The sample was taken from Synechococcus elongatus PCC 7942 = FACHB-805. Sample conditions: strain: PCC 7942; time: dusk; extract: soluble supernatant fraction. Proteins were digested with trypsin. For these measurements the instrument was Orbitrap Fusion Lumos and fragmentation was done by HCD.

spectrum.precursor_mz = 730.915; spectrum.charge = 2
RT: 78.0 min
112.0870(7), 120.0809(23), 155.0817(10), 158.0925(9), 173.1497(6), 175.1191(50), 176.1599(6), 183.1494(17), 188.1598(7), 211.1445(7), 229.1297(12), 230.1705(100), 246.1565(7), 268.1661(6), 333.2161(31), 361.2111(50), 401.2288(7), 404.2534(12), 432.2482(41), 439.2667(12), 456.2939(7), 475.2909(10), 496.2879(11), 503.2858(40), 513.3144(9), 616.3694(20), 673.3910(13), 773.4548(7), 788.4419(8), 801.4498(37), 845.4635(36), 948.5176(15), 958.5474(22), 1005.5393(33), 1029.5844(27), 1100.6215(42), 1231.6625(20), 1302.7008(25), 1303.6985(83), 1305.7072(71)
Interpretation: [TMT6plex]-MAALGGAFGPIAR, probability 0.99
Calculated monoisotopic mass: 1459.8172 Da; Explained intensity: 76%; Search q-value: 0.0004; Measured neutral mass: 1459.815 Da; Stretches of unproven order: G6-A7, P10-I11
Matched peaks:
- 175.1191: y1
- 246.1565: y2
- 456.2939: y4
- 513.3144: y5
- 788.4419: y8
- 845.4635: y9
- 958.5474: y10
- 1029.5844: y11
- 1100.6215: y12
- 361.2111: b1
- 432.2482: b2
- 503.2858: b3
- 616.3694: b4
- 673.3910: b5
- 801.4498: b7
- 948.5176: b8
- 1005.5393: b9
- 158.0925: y1-17
- 229.1297: y2-17
- 439.2667: y4-17
- 496.2879: y5-17
- 333.2161: a1
- 404.2534: a2
- 475.2909: a3
- 773.4548: a7
- 155.0817: internal-GP
- 183.1494: internal-PI-28
- 211.1445: internal-PI
- 268.1661: internal-GPI
- 112.0870: immonium R-17
- 120.0809: immonium F
- 230.1705: cleaved tag